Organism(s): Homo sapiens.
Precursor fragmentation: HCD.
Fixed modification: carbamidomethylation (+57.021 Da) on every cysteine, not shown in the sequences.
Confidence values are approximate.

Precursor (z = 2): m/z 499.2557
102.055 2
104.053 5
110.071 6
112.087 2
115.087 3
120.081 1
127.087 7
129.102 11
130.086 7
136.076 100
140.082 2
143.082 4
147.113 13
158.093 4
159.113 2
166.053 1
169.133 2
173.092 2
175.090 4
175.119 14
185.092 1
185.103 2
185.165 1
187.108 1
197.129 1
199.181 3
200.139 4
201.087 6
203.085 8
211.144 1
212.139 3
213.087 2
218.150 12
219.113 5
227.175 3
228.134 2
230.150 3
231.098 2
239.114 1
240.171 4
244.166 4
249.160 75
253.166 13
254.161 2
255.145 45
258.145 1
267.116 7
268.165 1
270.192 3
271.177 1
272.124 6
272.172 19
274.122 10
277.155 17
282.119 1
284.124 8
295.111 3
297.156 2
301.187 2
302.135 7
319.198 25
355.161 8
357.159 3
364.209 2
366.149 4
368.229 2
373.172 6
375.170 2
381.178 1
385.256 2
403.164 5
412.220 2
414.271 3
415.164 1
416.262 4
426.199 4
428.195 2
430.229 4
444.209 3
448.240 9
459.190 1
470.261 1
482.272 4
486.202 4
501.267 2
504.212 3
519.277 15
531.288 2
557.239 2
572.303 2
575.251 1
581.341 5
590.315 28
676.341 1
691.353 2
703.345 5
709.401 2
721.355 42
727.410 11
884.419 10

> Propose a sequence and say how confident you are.
LYMAAETAK (0.99)

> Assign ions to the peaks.
136.076 immonium Y | 249.160 a2+ | 721.355 y7+ | 590.315 y6+ | 319.198 y3+ | 277.155 b2+ | 519.277 y5+ | 147.113 y1+ | 218.150 y2+ | 129.102 y1-H2O+ | 884.419 y8+ | 274.122 int(MAA) | 448.240 y4+ | 284.124 int(AET-H2O) | 203.085 int(MA) | 267.116 int(YM-CO) | 130.086 y1-NH3+ | 302.135 int(AET) | 373.172 int(AAET) | 201.087 int(AE) | 272.124 int(AAE) | 104.053 immonium M | 403.164 int(MAAE) | 703.345 y7-H2O+ | 200.139 y2-H2O+ | 430.229 y4-H2O+ | 175.090 int(MA-CO) | 143.082 int(AA) | 366.149 int(YMA) | 115.087 int(AA-CO) | 295.111 int(YM) | 572.303 y6-H2O+ | 102.055 immonium E | 213.087 int(ET-H2O) | 173.092 int(TA) | 231.098 int(ET) | 501.267 y5-H2O+ | 301.187 y3-H2O+

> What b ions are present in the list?
b2.